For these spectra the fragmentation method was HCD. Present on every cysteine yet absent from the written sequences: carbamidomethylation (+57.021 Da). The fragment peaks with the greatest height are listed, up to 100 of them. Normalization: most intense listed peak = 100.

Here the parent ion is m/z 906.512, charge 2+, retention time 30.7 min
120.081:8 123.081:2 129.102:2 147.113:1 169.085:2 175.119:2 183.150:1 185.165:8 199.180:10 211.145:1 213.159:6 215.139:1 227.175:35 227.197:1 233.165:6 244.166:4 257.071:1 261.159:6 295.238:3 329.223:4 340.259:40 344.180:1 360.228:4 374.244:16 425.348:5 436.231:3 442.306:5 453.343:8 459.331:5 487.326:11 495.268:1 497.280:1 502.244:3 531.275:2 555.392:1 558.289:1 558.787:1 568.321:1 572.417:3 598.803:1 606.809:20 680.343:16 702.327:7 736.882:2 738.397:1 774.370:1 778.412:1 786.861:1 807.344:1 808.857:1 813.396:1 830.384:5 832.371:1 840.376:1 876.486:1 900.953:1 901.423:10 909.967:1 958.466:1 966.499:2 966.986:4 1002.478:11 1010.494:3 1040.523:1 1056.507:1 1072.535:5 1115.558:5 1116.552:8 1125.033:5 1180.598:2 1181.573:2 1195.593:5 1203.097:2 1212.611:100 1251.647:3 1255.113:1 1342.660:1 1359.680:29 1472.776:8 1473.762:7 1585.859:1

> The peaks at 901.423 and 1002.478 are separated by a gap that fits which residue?
A gap of 101.055 fits threonine (T), residue mass 101.048.

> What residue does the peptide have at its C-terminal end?
Arginine, R.

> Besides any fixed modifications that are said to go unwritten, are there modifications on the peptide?
No, there is none to report.

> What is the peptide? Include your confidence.
LLLLFPLTAQHENFR
Chance of being right: 99%

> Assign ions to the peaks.
1212.611 y10 | 340.259 b3 | 227.175 b2 | 1359.680 y11 | 606.809 y10++ | 374.244 internal LLF | 680.343 y11++ | 1002.478 y8 | 487.326 internal LLLF | 199.180 a2 | 901.423 y7 | 1472.776 y12 | 120.081 immonium F | 453.343 b4 | 702.327 y5 | 233.165 internal LF-CO | 261.159 internal LF | 830.384 y6 | 1115.558 y9 | 1195.593 y10-NH3 | 425.348 a4 | 436.231 y3 | 175.119 y1 | 736.882 y12++ | 183.150 internal PL-CO | 211.145 internal PL | 1585.859 y13 | 1342.660 y11-NH3 | 558.787 y9++ iso1 | 558.289 y9++ | 215.139 internal LT

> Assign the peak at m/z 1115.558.
At m/z 1115.558 the ion is y9, which denotes the last 9 residues (LTAQHENFR), charge 1+.